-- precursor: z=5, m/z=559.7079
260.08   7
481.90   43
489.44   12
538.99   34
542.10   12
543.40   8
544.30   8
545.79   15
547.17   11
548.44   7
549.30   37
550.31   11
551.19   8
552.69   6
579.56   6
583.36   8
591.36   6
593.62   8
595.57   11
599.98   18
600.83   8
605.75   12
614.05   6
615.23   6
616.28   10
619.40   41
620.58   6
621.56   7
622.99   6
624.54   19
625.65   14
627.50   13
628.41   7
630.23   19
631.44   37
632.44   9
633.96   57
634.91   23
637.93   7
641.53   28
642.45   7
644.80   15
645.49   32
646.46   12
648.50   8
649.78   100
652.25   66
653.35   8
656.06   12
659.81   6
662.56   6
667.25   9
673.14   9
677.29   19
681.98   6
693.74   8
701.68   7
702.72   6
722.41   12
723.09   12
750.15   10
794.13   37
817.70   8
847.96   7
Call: none found

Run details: Species listed for the study: Mesomycoplasma hyopneumoniae J and Mesomycoplasma hyopneumoniae 7448. Sample conditions: strain: 7448; treatment: control (no stress). Digestion of the proteins employed trypsin. MS instrument: LTQ Orbitrap Elite | fragmentation: CID. Fragment m/z values are accurate only to about 0.5.